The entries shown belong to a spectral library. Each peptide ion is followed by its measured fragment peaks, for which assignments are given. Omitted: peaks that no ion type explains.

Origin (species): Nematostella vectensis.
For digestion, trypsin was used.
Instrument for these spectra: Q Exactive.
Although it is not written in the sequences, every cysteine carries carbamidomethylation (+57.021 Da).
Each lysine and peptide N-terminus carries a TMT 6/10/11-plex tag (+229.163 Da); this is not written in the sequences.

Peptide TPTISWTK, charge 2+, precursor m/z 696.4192
picco 159.091: 4 "immonium W"
picco 171.112: 3 "int. PT-28"
picco 181.097: 4 "int. PT-18"
picco 199.107: 8 "int. PT"
picco 201.123: 3 "int. IS"
picco 230.169: 100 "intact tag"
picco 303.222: 31 "a1"
picco 331.217: 58 "b1"
picco 376.275: 31 "y1"
picco 477.322: 20 "y2"
picco 501.323: 4 "a3"
picco 529.317: 7 "b3"
picco 531.314: 3 "y7^2"
picco 614.406: 6 "a4"
picco 642.401: 7 "b4"
picco 663.401: 14 "y3"
picco 687.411: 18 "p-18^2"
picco 711.423: 3 "b5-18"
picco 729.431: 8 "b5"
picco 750.433: 28 "y4"
picco 863.517: 10 "y5"
picco 887.520: 3 "a6"
picco 915.509: 5 "b6"
picco 964.566: 5 "y6"
picco 1016.556: 4 "b7"
picco 1061.616: 61 "y7"
Probability: 99%

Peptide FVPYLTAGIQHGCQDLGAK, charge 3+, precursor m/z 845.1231
picco 101.071: 16 "immonium Q"
picco 110.071: 97 "immonium H"
picco 136.075: 5 "immonium Y"
picco 143.117: 6 "int. GI-28"
picco 171.112: 4 "int. GI"
picco 173.091: 4 "int. TA"
picco 195.087: 12 "int. HG"
picco 197.127: 6 "int. VP"
picco 230.112: 10 "int. TAG"
picco 230.169: 80 "intact tag"
picco 233.127: 8 "int. PY-28"
picco 261.122: 10 "int. PY"
picco 266.124: 5 "int. QH"
picco 343.196: 4 "int. LTAG"
picco 349.242: 21 "a1"
picco 374.206: 7 "int. PYL"
picco 376.274: 36 "y1"
picco 377.237: 86 "b1"
picco 447.311: 16 "y2"
picco 476.305: 100 "b2"
picco 504.332: 58 "y3"
picco 573.357: 9 "b3"
picco 603.311: 7 "int. PYLTAG"
picco 617.415: 52 "y4"
picco 732.441: 22 "y5"
picco 736.419: 35 "b4"
picco 821.507: 7 "a5"
picco 842.931: 6 "y14^2"
picco 843.479: 6 "y6-17"
picco 849.502: 37 "b5"
picco 860.499: 15 "y6"
picco 932.539: 27 "b6-18"
picco 950.548: 12 "b6"
picco 1003.577: 18 "b7-18"
picco 1021.585: 8 "b7"
picco 1077.550: 68 "y8"
picco 1078.603: 41 "b8"
picco 1163.693: 6 "a9"
picco 1191.691: 19 "b9"
picco 1196.595: 4 "y9-18"
picco 1214.608: 55 "y9"
picco 1319.748: 18 "b10"
picco 1324.653: 12 "y10-18"
picco 1342.668: 6 "y10"
picco 1512.774: 9 "y12"
picco 1583.809: 5 "y13"
picco 1673.855: 5 "b13"
picco 1916.943: 9 "b15"
picco 2040.050: 21 "y17-18"
picco 2058.054: 15 "y17"
Probability: 99%

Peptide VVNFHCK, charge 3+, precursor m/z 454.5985
picco 110.071: 100 "immonium H"
picco 120.081: 37 "immonium F"
picco 133.043: 2 "immonium C(cam)"
picco 230.170: 37 "intact tag"
picco 257.139: 1 "int. FH-28"
picco 285.134: 2 "int. FH"
picco 298.095: 1 "int. HC"
picco 301.243: 5 "a1"
picco 329.238: 13 "b1"
picco 358.264: 1 "y1-18"
picco 376.275: 19 "y1"
picco 413.741: 2 "b5^2"
picco 428.306: 13 "b2"
picco 514.354: 4 "a3"
picco 536.305: 50 "y2"
picco 542.348: 43 "b3"
picco 661.422: 15 "a4"
picco 673.363: 19 "y3"
picco 689.416: 18 "b4"
picco 798.480: 4 "a5"
picco 820.431: 2 "y4"
picco 826.472: 2 "b5"
Probability: 99%

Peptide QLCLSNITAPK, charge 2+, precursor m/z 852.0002
picco 230.170: 67 "intact tag"
picco 274.121: 2 "int. LC"
picco 330.233: 14 "a1"
picco 358.228: 34 "b1"
picco 376.275: 14 "y1"
picco 443.317: 5 "a2"
picco 471.312: 18 "b2"
picco 473.327: 100 "y2"
picco 544.364: 19 "y3"
picco 603.346: 6 "a3"
picco 631.342: 21 "b3"
picco 645.411: 23 "y4"
picco 716.430: 4 "a4"
picco 744.425: 14 "b4"
picco 758.496: 4 "y5"
picco 831.457: 12 "b5"
picco 842.997: 7 "p-18^2"
picco 843.486: 15 "p-17^2"
picco 872.536: 4 "y6"
picco 917.505: 3 "a6"
picco 927.485: 4 "b6-18"
picco 945.499: 28 "b6"
picco 959.569: 10 "y7"
picco 1030.587: 5 "a7"
picco 1058.585: 20 "b7"
picco 1072.652: 5 "y8"
picco 1141.623: 5 "b8-18"
picco 1159.631: 20 "b8"
picco 1212.659: 8 "b9-18"
picco 1230.668: 15 "b9"
picco 1232.684: 6 "y9"
picco 1345.765: 6 "y10"
Probability: 99%

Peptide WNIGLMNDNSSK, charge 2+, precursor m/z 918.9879
picco 200.139: 2 "int. NI-28"
picco 228.134: 2 "int. NI"
picco 230.169: 100 "intact tag"
picco 376.274: 16 "y1"
picco 388.253: 13 "a1"
picco 416.248: 26 "b1"
picco 463.306: 13 "y2"
picco 502.297: 6 "a2"
picco 530.291: 46 "b2"
picco 550.338: 10 "y3"
picco 615.379: 17 "a3"
picco 643.374: 18 "b3"
picco 647.354: 3 "y4-17"
picco 664.380: 30 "y4"
picco 700.395: 18 "b4"
picco 779.406: 7 "y5"
picco 785.484: 6 "a5"
picco 813.479: 14 "b5"
picco 876.422: 2 "y6-17"
picco 893.449: 11 "y6"
picco 909.978: 5 "p-18^2"
picco 944.518: 6 "b6"
picco 1024.490: 12 "y7"
picco 1058.562: 4 "b7"
picco 1137.573: 5 "y8"
picco 1173.589: 11 "b8"
picco 1177.568: 3 "y9-17"
picco 1194.596: 22 "y9"
picco 1287.632: 3 "b9"
picco 1307.680: 7 "y10"
picco 1374.664: 2 "b10"
picco 1404.694: 3 "y11-17"
picco 1421.722: 9 "y11"
picco 1461.699: 1 "b11"
Probability: 99%

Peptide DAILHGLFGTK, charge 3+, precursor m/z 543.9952
picco 110.071: 100 "immonium H"
picco 120.081: 14 "immonium F"
picco 143.117: 2 "int. GL-28"
picco 167.092: 2 "int. HG-28"
picco 171.110: 2 "int. GL"
picco 195.087: 9 "int. HG"
picco 230.169: 16 "intact tag"
picco 251.149: 2 "int. LH"
picco 308.170: 3 "int. LHG"
picco 332.203: 1 "y4-18^2"
picco 345.195: 3 "b1"
picco 376.274: 10 "y1"
picco 388.238: 2 "a2"
picco 409.739: 1 "b6-18^2"
picco 416.232: 12 "b2"
picco 477.321: 7 "y2"
picco 501.320: 4 "a3"
picco 516.330: 2 "y3-18"
picco 534.342: 24 "y3"
picco 614.404: 4 "a4"
picco 642.399: 51 "b4"
picco 663.401: 2 "y4-18"
picco 681.409: 29 "y4"
picco 751.465: 6 "a5"
picco 779.457: 32 "b5"
picco 794.493: 6 "y5"
picco 808.485: 5 "a6"
picco 833.507: 1 "y6-18"
picco 836.479: 53 "b6"
picco 851.514: 16 "y6"
picco 921.568: 7 "a7"
picco 949.562: 5 "b7"
picco 988.571: 4 "y7"
Probability: 99%